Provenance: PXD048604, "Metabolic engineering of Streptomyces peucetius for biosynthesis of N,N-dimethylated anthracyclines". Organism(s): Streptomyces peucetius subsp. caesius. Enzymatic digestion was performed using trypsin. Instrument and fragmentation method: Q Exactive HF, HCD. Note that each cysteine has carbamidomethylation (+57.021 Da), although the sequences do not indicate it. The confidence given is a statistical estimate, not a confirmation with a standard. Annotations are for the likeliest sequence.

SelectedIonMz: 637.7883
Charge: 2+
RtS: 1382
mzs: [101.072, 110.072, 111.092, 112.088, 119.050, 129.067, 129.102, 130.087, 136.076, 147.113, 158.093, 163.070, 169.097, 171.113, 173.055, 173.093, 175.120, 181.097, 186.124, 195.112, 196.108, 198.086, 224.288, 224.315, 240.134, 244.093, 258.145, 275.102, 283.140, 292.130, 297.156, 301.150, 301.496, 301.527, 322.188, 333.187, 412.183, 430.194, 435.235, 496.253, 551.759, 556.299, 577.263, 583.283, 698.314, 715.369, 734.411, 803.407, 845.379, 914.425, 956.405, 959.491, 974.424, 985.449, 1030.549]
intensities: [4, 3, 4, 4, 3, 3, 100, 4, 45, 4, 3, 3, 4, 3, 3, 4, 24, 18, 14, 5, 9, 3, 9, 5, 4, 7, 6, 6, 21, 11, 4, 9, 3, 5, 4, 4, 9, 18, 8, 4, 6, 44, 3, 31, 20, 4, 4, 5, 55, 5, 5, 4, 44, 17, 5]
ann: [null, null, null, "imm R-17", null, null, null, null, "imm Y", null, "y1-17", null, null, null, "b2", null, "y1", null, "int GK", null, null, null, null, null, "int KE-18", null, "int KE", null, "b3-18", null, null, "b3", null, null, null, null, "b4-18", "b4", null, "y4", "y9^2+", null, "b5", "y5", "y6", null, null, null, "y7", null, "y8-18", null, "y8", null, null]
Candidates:
1) DGKEFDSSYAR	confident, 99%
Monoisotopic mass: 1273.5575 Da
Bond coverage: 7 of 10
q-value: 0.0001
From protein: Peptidyl-prolyl cis-trans isomerase (OGH68_06850, A0ABY6I2K7)
Location: 240-250
Precursor neutral mass: 1273.562 Da